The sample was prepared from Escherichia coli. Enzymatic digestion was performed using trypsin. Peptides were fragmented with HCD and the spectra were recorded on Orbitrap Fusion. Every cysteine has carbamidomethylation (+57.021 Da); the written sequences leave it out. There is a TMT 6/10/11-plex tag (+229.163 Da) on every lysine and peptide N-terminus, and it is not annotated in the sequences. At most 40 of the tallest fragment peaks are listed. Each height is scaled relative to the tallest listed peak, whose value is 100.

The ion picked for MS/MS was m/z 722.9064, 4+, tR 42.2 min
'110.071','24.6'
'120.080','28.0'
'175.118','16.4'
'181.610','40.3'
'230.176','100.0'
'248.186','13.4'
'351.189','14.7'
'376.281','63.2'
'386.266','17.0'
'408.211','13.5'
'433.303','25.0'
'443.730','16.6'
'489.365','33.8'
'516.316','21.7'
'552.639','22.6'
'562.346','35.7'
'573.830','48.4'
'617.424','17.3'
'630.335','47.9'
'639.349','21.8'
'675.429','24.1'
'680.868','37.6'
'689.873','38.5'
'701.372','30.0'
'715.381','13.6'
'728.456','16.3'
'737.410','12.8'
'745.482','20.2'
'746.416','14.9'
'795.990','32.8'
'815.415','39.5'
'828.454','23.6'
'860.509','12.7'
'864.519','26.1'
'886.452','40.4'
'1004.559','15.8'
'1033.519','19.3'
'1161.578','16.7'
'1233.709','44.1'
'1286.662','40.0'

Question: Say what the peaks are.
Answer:
y1 +K	376.281
y2 +L	489.365
y3 +Q	617.424
y4 +Q	745.482
y5 +D	860.509
y8 +PYL	1233.709
y9 2+ +K	795.990
y10 2+ +H	864.519
b4	630.335
b5 +A	701.372
b6 +N	815.415
b7 +A	886.452
b8 +F	1033.519
b9 +Q	1161.578
b11 2+ +HK	828.454
b11 3+	552.639
b13 3+ +PY	639.349
b15 3+ +LD	715.381
y4-NH3	728.456
immonium H	110.071
immonium F	120.080

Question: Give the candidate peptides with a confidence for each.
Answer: GDIDANAFQHKPYLDQQLK - very high, 99%

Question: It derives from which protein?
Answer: D-methionine-binding lipoprotein MetQ (metQ, Q8X8V9), residues 79 to 97.

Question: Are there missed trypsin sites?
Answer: No.

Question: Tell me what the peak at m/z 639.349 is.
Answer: The m/z 639.349 peak is b13 3+, meaning the first 13 residues (GDIDANAFQHKPY), charge 3+.

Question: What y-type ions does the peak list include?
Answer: y1, y2, y3, y4, y5, y8, y9 and y10.